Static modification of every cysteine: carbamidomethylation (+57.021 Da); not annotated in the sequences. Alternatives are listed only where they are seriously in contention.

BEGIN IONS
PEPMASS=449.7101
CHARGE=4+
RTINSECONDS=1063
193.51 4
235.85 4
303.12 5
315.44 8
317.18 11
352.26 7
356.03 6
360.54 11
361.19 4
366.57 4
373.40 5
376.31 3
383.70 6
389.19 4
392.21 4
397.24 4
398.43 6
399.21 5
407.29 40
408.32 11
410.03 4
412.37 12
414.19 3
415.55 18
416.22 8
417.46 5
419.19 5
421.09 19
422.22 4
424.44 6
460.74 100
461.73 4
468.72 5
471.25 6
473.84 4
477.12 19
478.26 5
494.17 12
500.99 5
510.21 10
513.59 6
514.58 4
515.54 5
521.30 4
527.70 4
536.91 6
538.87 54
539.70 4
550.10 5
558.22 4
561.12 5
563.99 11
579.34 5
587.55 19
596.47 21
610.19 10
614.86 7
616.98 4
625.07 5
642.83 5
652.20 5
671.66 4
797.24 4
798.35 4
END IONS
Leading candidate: RCCQDGVTRLPM[Oxidation]MR (confidence 60%) / RCCQDGVTRLPMM[Oxidation]R (confidence 40%)
Precursor neutral mass: 1794.811 Da
Explained peaks (first sequence):
b2	317.18
b5++	360.54
y7++	460.74
b3	477.12
b3 isotope	478.26
y12+++	494.17
y8++	510.21
y9++	538.87
y10++	596.47

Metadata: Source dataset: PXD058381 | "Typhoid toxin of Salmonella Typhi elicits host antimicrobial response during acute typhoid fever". Source organism: Homo sapiens. Sample details: material: blood plasma, immunodepleted of 14 abundant proteins. Cleaved with trypsin. The instrument in this experiment was LTQ Orbitrap Elite; ions were fragmented by CID. Fragment m/z values are accurate only to about 0.5.